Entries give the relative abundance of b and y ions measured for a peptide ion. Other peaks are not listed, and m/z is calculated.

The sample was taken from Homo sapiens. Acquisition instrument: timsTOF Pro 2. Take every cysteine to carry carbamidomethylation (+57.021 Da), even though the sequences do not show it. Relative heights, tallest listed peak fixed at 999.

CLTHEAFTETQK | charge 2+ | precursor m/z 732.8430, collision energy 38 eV
274.122 = 710 "b2" | 375.170 = 620 "b3" | 376.219 = 810 "y3" | 505.262 = 484 "y4" | 512.229 = 247 "b4" | 606.309 = 999 "y5" | 641.271 = 747 "b5" | 712.308 = 105 "b6" | 753.378 = 846 "y6" | 824.415 = 558 "y7" |
859.377 = 547 "b7" | 953.457 = 379 "y8" | 960.424 = 242 "b8" | 1089.467 = 615 "b9" | 1090.516 = 352 "y9" | 1190.515 = 426 "b10" | 1191.564 = 53 "y10"

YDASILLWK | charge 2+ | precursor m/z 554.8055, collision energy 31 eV
279.098 = 759 "b2" | 333.192 = 543 "y2" | 350.135 = 473 "b3" | 446.276 = 999 "y3" | 559.360 = 660 "y4" | 672.444 = 461 "y5" | 759.476 = 222 "y6" | 830.513 = 841 "y7" | 945.540 = 409 "y8"

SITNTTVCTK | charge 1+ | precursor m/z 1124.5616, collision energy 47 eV
408.191 = 999 "y3" | 416.214 = 426 "b4" | 608.307 = 710 "y5" | 618.309 = 511 "b6" | 823.398 = 380 "y7"

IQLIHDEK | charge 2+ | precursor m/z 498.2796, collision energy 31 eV
355.234 = 701 "b3" | 391.182 = 872 "y3" | 528.241 = 999 "y4" | 641.325 = 529 "y5" | 754.409 = 529 "y6" | 882.468 = 693 "y7"

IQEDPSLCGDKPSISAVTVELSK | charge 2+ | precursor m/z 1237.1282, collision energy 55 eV
486.219 = 889 "b4" | 676.388 = 779 "y6" | 783.388 = 585 "b7" | 933.525 = 292 "y9" | 943.419 = 999 "b8" | 1230.694 = 877 "y12" | 1243.562 = 621 "b11"

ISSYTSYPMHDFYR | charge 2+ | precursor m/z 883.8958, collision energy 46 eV
338.182 = 999 "y2" | 451.219 = 853 "b4" | 737.337 = 520 "y5" | 868.377 = 609 "y6" | 965.430 = 341 "y7" | 1215.525 = 162 "y9"

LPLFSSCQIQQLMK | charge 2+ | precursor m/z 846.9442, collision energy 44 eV
391.237 = 585 "y3" | 471.297 = 999 "b4" | 519.296 = 771 "y4" | 647.354 = 549 "y5" | 760.439 = 457 "y6" | 805.391 = 528 "b7" | 933.450 = 614 "b8" | 1174.593 = 592 "b10" | 1222.592 = 471 "y10" | 1482.744 = 357 "y12"

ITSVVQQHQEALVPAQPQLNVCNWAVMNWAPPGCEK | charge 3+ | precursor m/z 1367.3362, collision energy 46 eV
590.260 = 434 "y5" | 628.366 = 317 "b6" | 687.313 = 999 "y6" | 758.350 = 514 "y7" | 801.436 = 368 "b15^2" | 865.465 = 142 "b16^2" | 1016.945 = 376 "y17^2" | 1034.563 = 328 "b19^2" | 1058.472 = 460 "y9" | 1141.119 = 467 "b21^2" |
1186.043 = 638 "y20^2" | 1189.513 = 230 "y10" | 1221.622 = 270 "b11" | 1278.155 = 197 "b23^2" | 1334.117 = 226 "y23^2" | 1334.706 = 233 "b12" | 1359.618 = 102 "y12" | 1433.775 = 222 "b13" | 1521.768 = 299 "b27^2"